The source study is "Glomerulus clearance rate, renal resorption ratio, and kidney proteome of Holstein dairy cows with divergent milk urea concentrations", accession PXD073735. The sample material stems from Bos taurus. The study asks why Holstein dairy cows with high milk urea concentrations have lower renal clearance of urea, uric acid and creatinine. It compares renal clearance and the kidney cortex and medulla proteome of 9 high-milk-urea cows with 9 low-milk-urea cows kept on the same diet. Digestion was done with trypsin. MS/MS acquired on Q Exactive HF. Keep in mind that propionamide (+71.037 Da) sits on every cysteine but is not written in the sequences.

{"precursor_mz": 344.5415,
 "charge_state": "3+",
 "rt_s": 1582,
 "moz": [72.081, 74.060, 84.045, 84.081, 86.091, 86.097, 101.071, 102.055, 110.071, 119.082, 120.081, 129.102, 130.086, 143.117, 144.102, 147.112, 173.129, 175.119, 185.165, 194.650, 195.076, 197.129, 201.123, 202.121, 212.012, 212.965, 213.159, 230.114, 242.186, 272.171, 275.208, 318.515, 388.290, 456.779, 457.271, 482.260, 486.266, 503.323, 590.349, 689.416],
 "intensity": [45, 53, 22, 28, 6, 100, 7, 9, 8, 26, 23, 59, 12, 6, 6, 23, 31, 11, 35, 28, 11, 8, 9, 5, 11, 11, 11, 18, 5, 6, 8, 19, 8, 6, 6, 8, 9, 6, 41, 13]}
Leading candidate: TQLVSN(deam)LKK - near certain, 99%
PTMs: deamidation on N6 | Source protein: Aspartate aminotransferase, mitochondrial (GOT2, P12344) | Location: 356-364
Fragment assignments: 72.08 imm V; 74.06 y1++; 84.05 imm Q-NH3; 84.08 imm K-NH3; 86.10 imm L/I; 101.07 imm Q; 129.10 y1-H2O; 130.09 y1-NH3; 147.11 y1; 185.17 int(LV-CO); 194.65 y3++; 202.12 a2; 213.16 int(LV); 230.11 b2; 242.19 int(LK); 275.21 y2; 388.29 y3; 456.78 y8-H2O++; 457.27 y8-NH3++; 503.32 y4; 590.35 y5; 689.42 y6